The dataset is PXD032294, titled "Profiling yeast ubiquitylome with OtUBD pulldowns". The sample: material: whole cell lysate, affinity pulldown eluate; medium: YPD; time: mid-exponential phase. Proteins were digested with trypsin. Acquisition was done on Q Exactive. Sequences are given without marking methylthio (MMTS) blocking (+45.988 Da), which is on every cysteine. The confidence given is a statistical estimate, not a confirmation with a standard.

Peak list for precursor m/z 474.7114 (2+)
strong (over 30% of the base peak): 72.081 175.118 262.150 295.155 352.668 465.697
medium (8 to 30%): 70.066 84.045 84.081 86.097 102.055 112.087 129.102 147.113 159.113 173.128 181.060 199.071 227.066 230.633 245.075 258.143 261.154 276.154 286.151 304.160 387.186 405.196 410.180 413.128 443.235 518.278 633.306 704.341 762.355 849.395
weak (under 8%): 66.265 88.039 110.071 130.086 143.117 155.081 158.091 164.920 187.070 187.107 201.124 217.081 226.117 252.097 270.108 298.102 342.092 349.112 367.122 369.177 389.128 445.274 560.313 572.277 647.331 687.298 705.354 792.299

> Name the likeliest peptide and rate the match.
EDADIEEK
P(correct): 99%

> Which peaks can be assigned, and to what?
86.097 -> imm(L/I) | 387.186 -> y3-H2O | 102.055 -> a1 | 518.278 -> y4 | 633.306 -> y5 | 276.154 -> y2 | 129.102 -> y1-H2O | 227.066 -> b2-H2O | 147.113 -> y1 | 84.045 -> imm(E-H2O) | 704.341 -> y6 | 258.143 -> y2-H2O | 405.196 -> y3 | 84.081 -> imm(K-NH3) | 413.128 -> b4-H2O | 245.075 -> b2 | 298.102 -> b3-H2O | 217.081 -> a2 | 130.086 -> y1-NH3 | 88.039 -> imm(D)

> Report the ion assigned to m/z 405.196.
You are looking at y3 at m/z 405.196, which corresponds to the last 3 residues (EEK), charge 1+.

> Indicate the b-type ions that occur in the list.
b2.

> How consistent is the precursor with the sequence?
Theoretical m/z 474.7115; mass error -0.1 ppm.

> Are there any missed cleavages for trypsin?
Count: 0.